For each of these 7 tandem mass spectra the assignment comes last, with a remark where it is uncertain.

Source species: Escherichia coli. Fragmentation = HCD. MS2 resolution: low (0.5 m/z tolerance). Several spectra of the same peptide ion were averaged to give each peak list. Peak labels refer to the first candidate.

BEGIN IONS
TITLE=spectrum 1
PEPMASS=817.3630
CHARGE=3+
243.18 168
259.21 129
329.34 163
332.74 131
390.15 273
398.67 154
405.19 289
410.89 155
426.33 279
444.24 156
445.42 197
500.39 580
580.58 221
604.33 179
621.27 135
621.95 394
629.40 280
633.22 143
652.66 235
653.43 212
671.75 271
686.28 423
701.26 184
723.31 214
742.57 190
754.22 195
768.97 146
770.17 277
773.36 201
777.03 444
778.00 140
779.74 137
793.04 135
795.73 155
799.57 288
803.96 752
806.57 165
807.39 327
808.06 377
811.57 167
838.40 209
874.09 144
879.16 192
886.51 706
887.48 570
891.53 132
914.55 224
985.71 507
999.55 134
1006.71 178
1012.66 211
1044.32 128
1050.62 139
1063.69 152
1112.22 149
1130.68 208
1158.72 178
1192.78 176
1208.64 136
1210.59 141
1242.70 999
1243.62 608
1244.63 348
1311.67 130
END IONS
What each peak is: 500.39 -> y4, 629.40 -> y5 +E, 686.28 -> y6 +G, 799.57 -> y7 +L, 886.51 -> y8 +S, 985.71 -> y9 +V, 1242.70 -> y11 +PC(cam), 621.95 -> y11(2+), 444.24 -> b4, 1208.64 -> b10, 808.06 -> y14-H2O(2+), 426.33 -> b4-H2O, 811.57 -> precursor-H2O(3+), 1243.62 -> y11 isotope
Top hit: SNQNTC(cam)IN(deam)QM(ox)PC(cam)VSLGEPVER (confidence 0.35); else SNQN(deam)TC(cam)INQM(ox)PC(cam)VSLGEPVER (confidence 0.30); else SN(deam)QNTC(cam)INQM(ox)PC(cam)VSLGEPVER (confidence 0.25)

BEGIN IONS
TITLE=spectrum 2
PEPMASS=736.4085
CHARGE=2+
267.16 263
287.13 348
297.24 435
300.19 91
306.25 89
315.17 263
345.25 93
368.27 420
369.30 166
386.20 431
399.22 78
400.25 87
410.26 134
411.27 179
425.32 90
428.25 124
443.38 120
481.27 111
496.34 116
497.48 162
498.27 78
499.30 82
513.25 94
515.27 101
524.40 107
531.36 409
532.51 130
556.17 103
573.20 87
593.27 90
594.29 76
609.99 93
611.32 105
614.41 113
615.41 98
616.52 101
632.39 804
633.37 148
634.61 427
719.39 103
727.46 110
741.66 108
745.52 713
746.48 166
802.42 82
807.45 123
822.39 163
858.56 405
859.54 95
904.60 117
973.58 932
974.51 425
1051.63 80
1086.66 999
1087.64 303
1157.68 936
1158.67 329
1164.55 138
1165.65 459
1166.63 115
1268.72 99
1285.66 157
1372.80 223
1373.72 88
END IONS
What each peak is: 745.52 -> y6, 858.56 -> y7 +I, 973.58 -> y8 +D, 1086.66 -> y9 +L, 1157.68 -> y10 +A, 1285.66 -> y11 +Q, 1372.80 -> y12 +S, 315.17 -> b3 +VSQ, 386.20 -> b4 +A, 499.30 -> b5 +L, 614.41 -> b6 +D, 345.25 -> y3-NH3, 1268.72 -> y11-NH3, 297.24 -> b3-H2O, 368.27 -> b4-H2O, 481.27 -> b5-H2O, 287.13 -> a3, 746.48 -> y6 isotope, 859.54 -> y7 isotope, 974.51 -> y8 isotope, 1087.64 -> y9 isotope, 1158.67 -> y10 isotope, 1373.72 -> y12 isotope
Top hit: VSQALDIL(+6)TYTNK (confidence 0.99)
Cleavages seen: 7 of 12

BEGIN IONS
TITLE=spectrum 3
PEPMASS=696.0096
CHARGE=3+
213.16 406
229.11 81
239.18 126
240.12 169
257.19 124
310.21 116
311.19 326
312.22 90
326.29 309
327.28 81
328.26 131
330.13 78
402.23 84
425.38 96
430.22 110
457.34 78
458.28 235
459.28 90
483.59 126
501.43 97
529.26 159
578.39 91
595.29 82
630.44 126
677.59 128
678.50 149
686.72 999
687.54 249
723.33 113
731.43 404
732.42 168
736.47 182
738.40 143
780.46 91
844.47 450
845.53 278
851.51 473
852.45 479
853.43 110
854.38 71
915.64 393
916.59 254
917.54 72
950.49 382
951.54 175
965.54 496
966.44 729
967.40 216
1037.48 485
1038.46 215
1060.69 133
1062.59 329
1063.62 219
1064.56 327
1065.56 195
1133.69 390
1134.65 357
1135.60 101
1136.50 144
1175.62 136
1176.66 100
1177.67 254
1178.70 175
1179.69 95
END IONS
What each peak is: 736.47 -> y6, 851.51 -> y7 +D, 950.49 -> y8 +V, 595.29 -> b5, 723.33 -> b6 +Q, 780.46 -> b7 +G, 966.44 -> b9 +AD, 1037.48 -> b10 +A, 1136.50 -> b11 +V, 951.54 -> y8 isotope, 967.40 -> b9 isotope, 1038.46 -> b10 isotope
Top hit: (ac)-SEQHAQGADAVVDL(+6)NNELK (confidence 0.90)
Cleavages seen: 8 of 18

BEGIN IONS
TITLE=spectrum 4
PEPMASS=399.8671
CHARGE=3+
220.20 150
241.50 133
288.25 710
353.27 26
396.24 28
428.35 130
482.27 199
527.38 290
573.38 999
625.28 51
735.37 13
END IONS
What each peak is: 288.25 -> y2 +LR, 573.38 -> y5 +N(deam)GI, 625.28 -> b5, 220.20 -> b2-NH3
Top hit: VHMPC(cam)N(deam)GILR (confidence 0.60)

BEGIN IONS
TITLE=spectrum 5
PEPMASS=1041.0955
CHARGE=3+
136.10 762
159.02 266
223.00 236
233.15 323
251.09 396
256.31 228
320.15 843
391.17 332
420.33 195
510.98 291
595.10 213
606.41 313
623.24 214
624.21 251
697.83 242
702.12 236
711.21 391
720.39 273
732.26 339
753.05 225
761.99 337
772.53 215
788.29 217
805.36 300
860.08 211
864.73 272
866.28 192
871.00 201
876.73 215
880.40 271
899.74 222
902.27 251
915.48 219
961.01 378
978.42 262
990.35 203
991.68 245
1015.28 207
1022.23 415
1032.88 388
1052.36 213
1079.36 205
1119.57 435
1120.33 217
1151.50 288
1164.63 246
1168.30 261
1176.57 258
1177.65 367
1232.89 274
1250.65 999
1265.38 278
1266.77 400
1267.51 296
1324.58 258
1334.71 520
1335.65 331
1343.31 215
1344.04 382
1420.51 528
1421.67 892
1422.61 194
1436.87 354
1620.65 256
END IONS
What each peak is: 720.39 -> y6, 1151.50 -> y11, 1266.77 -> y12 +N(deam), 1420.51 -> y14 +PG, 711.21 -> y14(2+), 1620.65 -> y16 +VT, 961.01 -> y18(2+) +HY, 1176.57 -> y22(2+), 1343.31 -> y24(2+) +WF, 251.09 -> b2 +YS, 623.24 -> b5 +SVW, 899.74 -> b15(2+), 233.15 -> b2-H2O, 320.15 -> b3-H2O, 223.00 -> a2, 136.10 -> imm(Y), 159.02 -> imm(W)
Top hit: YSSVWFDSNDHYVTPGN(deam)GDDSGDASYHK (confidence 0.90)
Cleavages seen: 11 of 27

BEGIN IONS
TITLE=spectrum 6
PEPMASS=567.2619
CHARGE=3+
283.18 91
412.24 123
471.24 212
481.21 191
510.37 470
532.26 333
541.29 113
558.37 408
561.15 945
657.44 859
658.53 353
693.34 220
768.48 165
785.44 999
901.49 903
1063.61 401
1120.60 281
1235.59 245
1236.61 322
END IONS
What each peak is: 510.37 -> y4, 657.44 -> y5 +F, 785.44 -> y6 +Q, 1063.61 -> y8 +YN(deam), 532.26 -> y8(2+), 1120.60 -> y9 +G, 561.15 -> y9(2+), 1235.59 -> y10 +D, 768.48 -> y6-NH3, 658.53 -> y5 isotope
Top hit: VSDYDGYN(deam)QFVVHR (confidence 0.90)
Cleavages seen: 6 of 13

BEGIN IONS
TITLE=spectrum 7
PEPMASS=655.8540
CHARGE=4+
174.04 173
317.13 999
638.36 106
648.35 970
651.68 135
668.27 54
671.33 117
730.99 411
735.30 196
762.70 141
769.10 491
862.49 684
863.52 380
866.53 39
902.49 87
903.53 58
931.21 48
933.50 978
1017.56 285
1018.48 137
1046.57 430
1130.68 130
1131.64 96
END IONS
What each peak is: 648.35 -> y6, 862.49 -> y8 +TL, 933.50 -> y9 +A, 1046.57 -> y10 +L, 769.10 -> y21(3+), 317.13 -> b3 +SND, 866.53 -> y16-H2O(2+), 174.04 -> a2, 651.68 -> precursor-H2O(4+), 863.52 -> y8 isotope
Top hit: SNDITALRPYLSDKLATLLSDASR (confidence 0.90)
Cleavages seen: 5 of 23